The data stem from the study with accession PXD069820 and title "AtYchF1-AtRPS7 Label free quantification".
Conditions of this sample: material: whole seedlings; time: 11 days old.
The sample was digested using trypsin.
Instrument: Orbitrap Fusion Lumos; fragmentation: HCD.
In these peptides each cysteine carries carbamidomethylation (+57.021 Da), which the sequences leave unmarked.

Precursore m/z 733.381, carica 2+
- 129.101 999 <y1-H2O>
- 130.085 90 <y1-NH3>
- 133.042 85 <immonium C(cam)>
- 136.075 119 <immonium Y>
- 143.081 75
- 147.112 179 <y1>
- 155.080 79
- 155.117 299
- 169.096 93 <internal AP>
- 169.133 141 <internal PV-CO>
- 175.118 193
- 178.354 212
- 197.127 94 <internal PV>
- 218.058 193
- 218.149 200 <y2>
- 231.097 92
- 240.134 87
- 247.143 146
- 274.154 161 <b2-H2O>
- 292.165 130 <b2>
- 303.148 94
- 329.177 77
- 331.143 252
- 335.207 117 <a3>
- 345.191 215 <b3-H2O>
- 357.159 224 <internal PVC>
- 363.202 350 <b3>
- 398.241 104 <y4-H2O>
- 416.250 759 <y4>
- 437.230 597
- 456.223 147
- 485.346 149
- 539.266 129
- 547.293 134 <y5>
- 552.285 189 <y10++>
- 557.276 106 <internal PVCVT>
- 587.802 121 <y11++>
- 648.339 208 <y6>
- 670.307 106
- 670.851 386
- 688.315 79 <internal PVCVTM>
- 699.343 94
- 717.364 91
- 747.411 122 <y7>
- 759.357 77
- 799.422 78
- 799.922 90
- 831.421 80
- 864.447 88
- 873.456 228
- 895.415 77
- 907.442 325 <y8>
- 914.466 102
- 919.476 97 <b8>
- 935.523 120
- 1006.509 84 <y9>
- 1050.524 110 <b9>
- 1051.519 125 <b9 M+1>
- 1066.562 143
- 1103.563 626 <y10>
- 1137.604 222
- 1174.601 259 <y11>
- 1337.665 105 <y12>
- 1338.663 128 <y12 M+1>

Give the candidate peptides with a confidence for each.
KYAPVCVTMPTAK (very strong)

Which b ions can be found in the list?
b2, b3, b8 and b9.

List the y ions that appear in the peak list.
y1, y2, y4, y5, y6, y7, y8, y9, y10, y11 and y12.

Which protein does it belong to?
Photosystem II 5 kDa protein, chloroplastic (AXX17_At1g45600, A0A178WMH6), residues 90 to 102.